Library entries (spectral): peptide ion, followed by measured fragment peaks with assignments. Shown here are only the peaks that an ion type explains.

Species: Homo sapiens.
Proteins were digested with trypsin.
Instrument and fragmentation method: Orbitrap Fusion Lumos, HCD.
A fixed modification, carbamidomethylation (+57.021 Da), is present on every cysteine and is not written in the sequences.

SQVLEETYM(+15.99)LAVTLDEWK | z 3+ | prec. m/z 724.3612
- (129.103, 0.13) <y1-H2O>
- (130.087, 0.09) <y1-NH3>
- (136.076, 0.56) <imm(Y)>
- (147.114, 0.17) <y1>
- (159.092, 0.13) <imm(W)>
- (185.130, 0.08) <LA internal>
- (187.145, 0.10) <TL-CO internal>
- (199.073, 0.09) <b2-NH3>
- (201.124, 0.09) <VT internal>
- (215.141, 0.11) <TL internal>
- (216.099, 1.00) <b2>
- (243.135, 0.10) <LE internal>
- (315.168, 0.39) <b3>
- (330.167, 0.07) <TLD internal>
- (333.194, 0.29) <y2>
- (444.223, 0.11) <y3-H2O>
- (459.208, 0.08) <TLDE internal>
- (462.237, 0.10) <y3>
- (577.265, 0.15) <y4>
- (690.347, 0.16) <y5>
- (787.382, 0.10) <b7>
- (791.397, 0.44) <y6>
- (890.467, 0.48) <y7>
- (932.447, 0.11) <b8-H2O>
- (950.449, 0.08) <b8>
- (961.502, 0.33) <y8>
- (1074.587, 0.21) <y9>
- (1097.484, 0.07) <b9>
Probability correct: 0.99